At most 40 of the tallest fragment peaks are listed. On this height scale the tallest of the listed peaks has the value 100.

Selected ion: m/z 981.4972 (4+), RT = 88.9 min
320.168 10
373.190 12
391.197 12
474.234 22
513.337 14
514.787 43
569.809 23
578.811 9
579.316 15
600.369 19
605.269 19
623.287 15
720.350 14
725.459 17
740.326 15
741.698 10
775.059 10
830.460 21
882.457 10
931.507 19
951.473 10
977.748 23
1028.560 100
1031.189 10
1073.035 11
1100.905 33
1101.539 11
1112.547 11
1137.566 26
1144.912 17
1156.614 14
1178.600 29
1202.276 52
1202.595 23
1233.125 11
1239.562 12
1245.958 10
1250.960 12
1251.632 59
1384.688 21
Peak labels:
| m/z | ion |
|---|---|
| 513.337 | y5+ |
| 600.369 | y6+ |
| 830.460 | y8+ |
| 931.507 | y9+ |
| 1028.560 | y10+ |
| 514.787 | y10++ |
| 1156.614 | y11+ |
| 578.811 | y11++ |
| 1202.595 | b32+++ |
| 569.809 | y11-H2O++ |
| 373.190 | internal-QLM |
| 391.197 | internal-AFAT |
| 579.316 | y11++ isotope |
Match: MAFATLPLSELKDYGYDLHDIQLMQPTETSPVGLK picked at isotope +1
Posterior probability: 0.50
Competing matches: MAFATLPLSELKDYGYDLHDIQ[+0.9840]LMQPTETSPVGLK, probability 0.05

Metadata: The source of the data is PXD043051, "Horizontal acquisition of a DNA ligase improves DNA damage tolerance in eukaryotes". The origin of the sample is Adineta vaga. Sample conditions: material: whole animal soluble protein extract. The protease here was trypsin. Instrument of acquisition: timsTOF Pro.